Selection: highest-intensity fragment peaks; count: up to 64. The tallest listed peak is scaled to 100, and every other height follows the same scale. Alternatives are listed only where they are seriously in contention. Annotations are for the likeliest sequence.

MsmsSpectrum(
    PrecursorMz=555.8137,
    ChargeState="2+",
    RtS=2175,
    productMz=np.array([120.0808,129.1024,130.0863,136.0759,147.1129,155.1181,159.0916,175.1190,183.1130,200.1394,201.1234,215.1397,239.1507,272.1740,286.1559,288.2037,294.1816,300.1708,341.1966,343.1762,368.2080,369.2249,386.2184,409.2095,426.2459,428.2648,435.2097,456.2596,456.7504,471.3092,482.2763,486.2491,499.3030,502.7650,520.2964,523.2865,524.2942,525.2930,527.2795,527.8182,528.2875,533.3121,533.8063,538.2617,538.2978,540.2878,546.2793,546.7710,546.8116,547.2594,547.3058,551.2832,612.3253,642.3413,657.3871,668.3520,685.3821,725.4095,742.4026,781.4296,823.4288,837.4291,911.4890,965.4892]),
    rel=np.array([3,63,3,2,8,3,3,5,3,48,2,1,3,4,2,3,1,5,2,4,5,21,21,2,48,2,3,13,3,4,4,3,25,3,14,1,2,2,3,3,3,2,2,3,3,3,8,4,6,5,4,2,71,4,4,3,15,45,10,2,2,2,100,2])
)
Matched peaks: y1 +R = 175.1190 | y2 +P = 272.1740 | y3 +P = 369.2249 | y4 +G = 426.2459 | y5 +W = 612.3253 | y6 +L = 725.4095 | y7 +W = 911.4890 | y8^2 +K = 520.2964 | b2 +AK = 200.1394 | b3 +W = 386.2184 | b4 +L = 499.3030 | b5 +W = 685.3821 | b6 +G = 742.4026 | b2-NH3 = 183.1130 | b3-H2O = 368.2080 | b4-NH3 = 482.2763 | b5-NH3 = 668.3520 | a4 = 471.3092 | a5 = 657.3871 | p-H2O^2 = 546.8116 | p-NH3^2 = 547.3058 | WL internal = 300.1708 | KWL internal = 428.2648 | WLW internal = 486.2491 | immonium W = 159.0916
Top candidate: AKWLWGPPR, probability 99%
Chemical formula: C55H79N15O10 | Calculated monoisotopic mass: 1109.6134 Da | Intensity explained: 72% | Observed mass: 1109.613 Da | Residues the ladder does not order: none

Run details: The sample: run type: standard. Frag. method: HCD. The peptides are synthetic standards.